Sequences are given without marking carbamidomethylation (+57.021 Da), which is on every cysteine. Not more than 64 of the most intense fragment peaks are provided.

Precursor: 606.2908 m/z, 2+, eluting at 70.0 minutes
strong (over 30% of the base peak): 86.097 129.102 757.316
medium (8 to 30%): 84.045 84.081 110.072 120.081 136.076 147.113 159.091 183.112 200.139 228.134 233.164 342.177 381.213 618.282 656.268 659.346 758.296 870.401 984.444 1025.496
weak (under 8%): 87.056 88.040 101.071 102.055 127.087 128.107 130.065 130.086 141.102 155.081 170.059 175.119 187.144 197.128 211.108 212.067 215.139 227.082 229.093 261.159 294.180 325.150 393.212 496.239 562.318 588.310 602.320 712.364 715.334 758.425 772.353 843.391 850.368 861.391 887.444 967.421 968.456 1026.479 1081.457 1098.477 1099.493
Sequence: INNITCDSFK - 99%
PTMs: only the fixed ones
Chemical formula: C51H82N14O18S
Calculated monoisotopic mass: 1210.5652 Da
Matched intensity: 60%
Bonds covered: 9 of 9
Protein: Phytanoyl-CoA hydroxylase-interacting protein-like (Phyhipl, Q8BGT8)
Taxon: Mus musculus
Order not shown by the fragments: none
Marked peaks:
86.097 Imm-L/I
757.316 y6
129.102 y1-H2O
228.134 b2
147.113 y1
120.081 Imm-F
984.444 y8
342.177 b3
84.081 Imm-K-NH3
656.268 y5
200.139 a2
870.401 y7
381.213 y3
229.093 int. NN
211.108 b2-NH3
130.086 y1-NH3
215.139 int. IT
1098.477 y9
87.056 Imm-N
496.239 y4
197.128 int. IT-H2O
967.421 y8-NH3
294.180 y2
187.144 int. IT-CO
1081.457 y9-NH3
325.150 b3-NH3
88.040 Imm-D

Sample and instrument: Species of origin: Mus musculus. Proteins were digested with trypsin. Run on Q Exactive Plus.